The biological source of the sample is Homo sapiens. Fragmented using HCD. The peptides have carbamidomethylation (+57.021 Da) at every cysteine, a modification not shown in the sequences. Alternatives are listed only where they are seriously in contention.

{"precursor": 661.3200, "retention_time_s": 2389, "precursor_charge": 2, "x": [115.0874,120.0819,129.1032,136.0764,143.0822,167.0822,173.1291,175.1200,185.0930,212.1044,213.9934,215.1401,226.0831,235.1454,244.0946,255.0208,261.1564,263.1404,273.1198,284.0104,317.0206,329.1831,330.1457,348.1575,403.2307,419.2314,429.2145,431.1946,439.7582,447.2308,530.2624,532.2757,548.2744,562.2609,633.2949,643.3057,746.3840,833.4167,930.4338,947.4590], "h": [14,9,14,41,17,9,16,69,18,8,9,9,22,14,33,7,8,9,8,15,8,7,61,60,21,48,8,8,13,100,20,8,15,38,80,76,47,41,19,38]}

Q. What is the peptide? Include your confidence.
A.
1. SSSLNSLADSNAR: 90%

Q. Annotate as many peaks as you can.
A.
- 175.1200: y1
- 244.0946: b3-18
- 273.1198: int SNA
- 447.2308: y4
- 562.2609: y5
- 633.2949: y6
- 746.3840: y7
- 833.4167: y8
- 930.4338: y9-17
- 947.4590: y9

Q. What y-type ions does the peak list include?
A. y1, y4, y5, y6, y7, y8 and y9.

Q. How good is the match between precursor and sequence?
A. The theoretical m/z is 661.3208, which gives an error of -1.2 ppm.

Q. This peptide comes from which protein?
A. Metastasis-associated protein MTA2 (MTA2, O94776), residues 52 to 64.

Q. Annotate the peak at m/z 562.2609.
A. m/z 562.2609 is assigned as y5, that is, the last 5 residues (DSNAR), charge 1+.